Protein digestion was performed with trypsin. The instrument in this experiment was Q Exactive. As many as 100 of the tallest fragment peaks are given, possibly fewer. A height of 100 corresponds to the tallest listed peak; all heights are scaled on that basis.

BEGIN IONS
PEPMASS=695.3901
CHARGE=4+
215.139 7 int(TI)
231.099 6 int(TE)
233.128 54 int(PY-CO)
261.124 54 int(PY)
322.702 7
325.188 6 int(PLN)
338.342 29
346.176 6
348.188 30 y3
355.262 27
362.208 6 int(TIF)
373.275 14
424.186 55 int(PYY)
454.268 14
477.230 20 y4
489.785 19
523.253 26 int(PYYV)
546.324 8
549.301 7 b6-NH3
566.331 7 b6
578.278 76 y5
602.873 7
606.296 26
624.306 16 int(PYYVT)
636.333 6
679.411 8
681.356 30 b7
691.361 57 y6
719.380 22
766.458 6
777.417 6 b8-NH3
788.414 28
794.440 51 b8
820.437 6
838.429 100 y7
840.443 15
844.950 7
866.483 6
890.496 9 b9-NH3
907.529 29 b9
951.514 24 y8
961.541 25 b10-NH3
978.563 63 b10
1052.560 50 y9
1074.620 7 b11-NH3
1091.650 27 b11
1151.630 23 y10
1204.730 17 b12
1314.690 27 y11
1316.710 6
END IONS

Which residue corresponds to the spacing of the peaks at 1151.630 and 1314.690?
That is a gap of 163.060, so it matches tyrosine (Y) (residue mass 163.063).

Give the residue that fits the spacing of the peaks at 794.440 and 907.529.
Here the gap is 113.089, a match for leucine or isoleucine (L/I) with its residue mass of 113.084.

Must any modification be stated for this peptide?
No modifications to list.

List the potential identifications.
GPLNAIDLLAILPYYVTIFLTESNK (very strong)

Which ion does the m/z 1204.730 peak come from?
The peak at m/z 1204.730 belongs to b12, i.e. the first 12 residues (GPLNAIDLLAIL), charge 1+.

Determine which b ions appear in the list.
b6, b7, b8, b9, b10, b11 and b12.

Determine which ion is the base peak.
Identity of m/z 838.429: y7 - the last 7 residues (FLTESNK), charge 1+.